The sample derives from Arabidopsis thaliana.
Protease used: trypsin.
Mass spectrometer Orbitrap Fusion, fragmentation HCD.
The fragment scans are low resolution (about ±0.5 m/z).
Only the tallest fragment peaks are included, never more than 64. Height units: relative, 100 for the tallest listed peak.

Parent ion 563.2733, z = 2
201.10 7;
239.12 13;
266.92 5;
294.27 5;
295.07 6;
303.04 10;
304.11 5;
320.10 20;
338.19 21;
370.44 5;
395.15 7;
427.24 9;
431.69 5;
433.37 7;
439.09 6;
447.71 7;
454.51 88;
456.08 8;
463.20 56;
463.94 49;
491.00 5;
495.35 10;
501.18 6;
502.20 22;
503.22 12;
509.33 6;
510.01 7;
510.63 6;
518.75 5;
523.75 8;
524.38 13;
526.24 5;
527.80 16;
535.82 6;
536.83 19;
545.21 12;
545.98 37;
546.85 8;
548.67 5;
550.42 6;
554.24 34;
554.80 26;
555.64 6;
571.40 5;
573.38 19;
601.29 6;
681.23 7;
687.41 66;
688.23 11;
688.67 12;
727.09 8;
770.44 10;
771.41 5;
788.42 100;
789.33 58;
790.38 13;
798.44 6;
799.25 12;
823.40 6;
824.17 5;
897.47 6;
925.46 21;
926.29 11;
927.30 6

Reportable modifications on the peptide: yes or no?
No.

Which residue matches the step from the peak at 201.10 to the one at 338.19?
The gap amounts to 137.09; the matching residue is histidine (H) at residue mass 137.06.

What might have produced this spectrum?
AEHTNAAQQR
Posterior probability: 99%

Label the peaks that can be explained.
mz,ion
788.42,y7
687.41,y6
789.33,y7 M+1
463.20,y8^2+
554.24,precursor-H2O^2+
502.20,y4
925.46,y8
338.19,b3
320.10,b3-H2O
573.38,y5
527.80,y9^2+
926.29,y8 M+1
688.23,y6 M+1
770.44,y7-H2O
201.10,b2
823.40,b8
439.09,b4

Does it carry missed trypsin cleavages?
It has none.

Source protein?
Enhancer of mRNA-decapping protein 4 (VCS, Q9LTT8), residues 1126 to 1135 (shared; other genes: 3).